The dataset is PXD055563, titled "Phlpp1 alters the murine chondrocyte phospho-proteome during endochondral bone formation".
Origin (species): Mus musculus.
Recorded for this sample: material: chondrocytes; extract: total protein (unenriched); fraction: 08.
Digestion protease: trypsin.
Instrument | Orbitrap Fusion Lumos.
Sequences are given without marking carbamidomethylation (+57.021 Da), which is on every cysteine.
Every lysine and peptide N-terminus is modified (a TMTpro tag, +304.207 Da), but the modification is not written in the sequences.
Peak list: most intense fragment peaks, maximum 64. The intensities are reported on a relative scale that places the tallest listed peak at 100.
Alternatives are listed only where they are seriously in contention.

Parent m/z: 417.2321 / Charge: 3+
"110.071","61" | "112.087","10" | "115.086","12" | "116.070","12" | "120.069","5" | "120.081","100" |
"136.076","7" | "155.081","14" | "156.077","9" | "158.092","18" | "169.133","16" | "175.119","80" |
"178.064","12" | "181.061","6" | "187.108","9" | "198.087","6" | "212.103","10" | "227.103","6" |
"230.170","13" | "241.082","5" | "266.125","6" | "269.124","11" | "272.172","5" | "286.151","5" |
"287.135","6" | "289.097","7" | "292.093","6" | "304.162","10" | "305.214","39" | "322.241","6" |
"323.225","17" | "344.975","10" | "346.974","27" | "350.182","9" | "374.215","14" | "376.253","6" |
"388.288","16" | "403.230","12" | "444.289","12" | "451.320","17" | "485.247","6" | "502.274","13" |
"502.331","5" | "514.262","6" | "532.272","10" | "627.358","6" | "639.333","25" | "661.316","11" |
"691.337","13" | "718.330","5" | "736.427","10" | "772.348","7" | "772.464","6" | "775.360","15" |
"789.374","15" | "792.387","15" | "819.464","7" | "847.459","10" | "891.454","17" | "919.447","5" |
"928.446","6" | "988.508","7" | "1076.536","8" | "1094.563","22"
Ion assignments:
- 175.12: y1 +R
- 304.16: y2 +E
- 403.23: y3 +V
- 532.27: y4 +E
- 661.32: y5 +E
- 789.37: y6 +Q
- 847.46: b4
- 158.09: y1-NH3
- 286.15: y2-H2O
- 287.14: y2-NH3
- 514.26: y4-H2O
- 772.35: y6-NH3
- 819.46: a4
- 112.09: imm. R-NH3
- 305.21: tag ion
Best hit: RQEEVER
Est. probability: 0.98
Error: -0.2 ppm
Matched intensity: 27%
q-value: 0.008
From protein: Cell division cycle and apoptosis regulator protein 1 (Ccar1, Q8CH18)
Protein's organism: Mus musculus
Measured neutral mass: 1248.674 Da
Order not shown by the fragments: none